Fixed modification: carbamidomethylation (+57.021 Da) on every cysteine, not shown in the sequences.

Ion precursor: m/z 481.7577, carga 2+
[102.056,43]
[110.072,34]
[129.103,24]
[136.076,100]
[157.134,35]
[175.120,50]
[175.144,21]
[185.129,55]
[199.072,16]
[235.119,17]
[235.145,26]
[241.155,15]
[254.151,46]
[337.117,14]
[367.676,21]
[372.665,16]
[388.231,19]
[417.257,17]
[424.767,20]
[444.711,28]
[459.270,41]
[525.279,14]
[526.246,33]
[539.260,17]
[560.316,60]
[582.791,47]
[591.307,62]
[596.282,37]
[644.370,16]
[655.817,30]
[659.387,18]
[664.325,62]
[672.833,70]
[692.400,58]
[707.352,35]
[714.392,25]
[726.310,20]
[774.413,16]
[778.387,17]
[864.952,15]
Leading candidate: LAAM(ox)TAAAAR [99%]
Modifications: oxidation on M4
Chemical formula: C39H71N13O13S
Precursor error: -0.7 ppm
Share of listed intensity explained: 26%
Backbone bonds with an ion: 6 of 9
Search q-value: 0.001
Protein match: UDP-N-acetylglucosamine--N-acetylmuramyl-(pentapeptide) pyrophosphoryl-undecaprenol N-acetylglucosamine transferase (murG, P9WJK9)
Neutral mass: 961.501 Da
Stretches of unproven order: L1-A2
Interpreted peaks:
560.32 y6
185.13 b2
175.12 y1
459.27 y5
707.35 y7
157.13 a2
714.39 y8-CH4SO
388.23 y4
778.39 y8

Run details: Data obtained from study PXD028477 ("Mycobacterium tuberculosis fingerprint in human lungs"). The study covers Homo sapiens and Mycobacterium tuberculosis H37Rv. Recorded for this sample: material: exhaled breath condensate; extract: total protein, trypsin digest. Enzymatic digestion was performed using trypsin. The peptides were measured on Q Exactive HF-X.